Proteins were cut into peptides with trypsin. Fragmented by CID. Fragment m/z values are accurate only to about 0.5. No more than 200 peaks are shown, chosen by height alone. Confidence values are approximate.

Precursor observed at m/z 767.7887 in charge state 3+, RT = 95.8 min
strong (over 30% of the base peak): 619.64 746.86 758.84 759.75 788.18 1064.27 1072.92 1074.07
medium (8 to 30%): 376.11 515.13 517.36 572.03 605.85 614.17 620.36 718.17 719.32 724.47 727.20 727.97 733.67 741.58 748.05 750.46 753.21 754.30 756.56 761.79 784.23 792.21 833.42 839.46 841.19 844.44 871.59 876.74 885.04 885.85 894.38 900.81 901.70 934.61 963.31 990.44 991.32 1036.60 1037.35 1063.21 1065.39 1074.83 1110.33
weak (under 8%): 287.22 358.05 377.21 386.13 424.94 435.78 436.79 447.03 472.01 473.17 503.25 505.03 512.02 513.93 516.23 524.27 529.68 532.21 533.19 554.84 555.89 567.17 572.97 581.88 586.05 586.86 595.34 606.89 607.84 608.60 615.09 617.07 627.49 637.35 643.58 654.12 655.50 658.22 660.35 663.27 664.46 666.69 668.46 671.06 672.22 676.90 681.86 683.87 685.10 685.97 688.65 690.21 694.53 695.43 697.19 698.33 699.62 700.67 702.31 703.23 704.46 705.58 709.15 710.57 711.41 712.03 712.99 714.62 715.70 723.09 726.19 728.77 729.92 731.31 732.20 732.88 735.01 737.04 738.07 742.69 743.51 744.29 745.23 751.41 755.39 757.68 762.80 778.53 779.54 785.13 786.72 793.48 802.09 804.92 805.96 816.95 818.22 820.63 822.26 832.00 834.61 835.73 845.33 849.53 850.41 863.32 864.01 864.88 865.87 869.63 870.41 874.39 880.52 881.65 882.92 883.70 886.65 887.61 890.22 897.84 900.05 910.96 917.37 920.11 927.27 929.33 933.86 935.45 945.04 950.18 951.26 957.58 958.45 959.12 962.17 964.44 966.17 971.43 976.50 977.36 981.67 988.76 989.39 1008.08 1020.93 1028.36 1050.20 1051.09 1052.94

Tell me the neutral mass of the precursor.
2300.344 Da, i.e. (m/z − 1.00728) × 3.

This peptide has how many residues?
It has 16 residues.

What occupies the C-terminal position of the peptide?
R = arginine.

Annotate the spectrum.
y(5) 718.17; y(8) +PTF 1063.21; y(11)²⁺ +GPK[+229.1629] 788.18; y(12)²⁺ +L 844.44; y(13)²⁺ +V 894.38; b(3) +[+229.1629]-GVE 515.13; b(4) +V 614.17; b(5) +L 727.20; b(6) +G 784.23; b(8)²⁺ +PK[+229.1629] 619.64; b(11)²⁺ +PTF 792.21; b(14)²⁺ +WPL 990.44; b(15)²⁺ +F 1064.27; prec-H2O³⁺ 761.79; b(3) isotope 516.23; b(4) isotope 615.09; b(6) isotope 785.13

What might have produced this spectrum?
[+229.1629]-GVEVLGPK[+229.1629]PTFWPLFR
ID confidence: firm
Alternatives: none

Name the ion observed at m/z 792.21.
It is b(11)²⁺ at m/z 792.21: the first 11 residues (GVEVLGPKPTF), charge 2+.

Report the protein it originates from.
Cullin-9 (Cul9, Q80TT8), residues 1294 to 1309.